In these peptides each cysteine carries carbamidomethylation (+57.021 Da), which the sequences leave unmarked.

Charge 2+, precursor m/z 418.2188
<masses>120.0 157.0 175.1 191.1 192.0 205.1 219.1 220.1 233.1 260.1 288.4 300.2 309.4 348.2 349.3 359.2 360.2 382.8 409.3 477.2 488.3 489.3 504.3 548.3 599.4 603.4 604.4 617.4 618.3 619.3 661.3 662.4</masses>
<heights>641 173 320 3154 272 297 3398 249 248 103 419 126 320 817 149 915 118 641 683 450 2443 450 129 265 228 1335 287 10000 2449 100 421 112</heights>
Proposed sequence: AFEEALR [very high]
PTMs: none | Monoisotopic mass: 834.4236 Da | Mass error: -0.6 ppm | Matched intensity: 89% | Backbone bonds with an ion: 6 of 6 | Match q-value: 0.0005 | Protein's organism: Thermaerobacillus caldiproteolyticus | Order not fixed by the main ion series: none
Matched peaks: 617.4 -> y_5 | 219.1 -> b_2 | 191.1 -> a_2 | 618.3 -> y_5+i | 488.3 -> y_4 | 359.2 -> y_3 | 348.2 -> b_3 | 409.3 -> precursor-18(2+) | 120.0 -> F immonium | 382.8 -> y_6(2+) | 477.2 -> b_4 | 489.3 -> y_4+i | 661.3 -> b_6 | 288.4 -> y_2 | 309.4 -> y_5(2+) | 175.1 -> y_1 | 548.3 -> b_5 | 599.4 -> y_5-18 | 360.2 -> y_3+i | 662.4 -> b_6+i

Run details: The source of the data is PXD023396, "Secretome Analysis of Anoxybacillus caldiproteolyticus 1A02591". Source species: Thermaerobacillus caldiproteolyticus. Culture supernatant after 12 h at 55°C in casein medium; proteins precipitated with TCA/acetone, denatured in guanidine-HCl, reduced, alkylated, trypsin digested, ZipTip C18 desalted; LC-MS/MS on LTQ Orbitrap Elite. Sample conditions: strain: 1A02591; material: culture supernatant (secretome); medium: casein medium (0.3% casein, 0.2% yeast extract, artificial seawater, pH 7.5); time: 12 h growth at 55°C; extract: TCA/acetone precipitated proteins, trypsin digest; genome: JAEILW000000000. The digestion used trypsin. Measured on LTQ Orbitrap Elite (CID). Expect fragment mass errors of up to 0.5 m/z.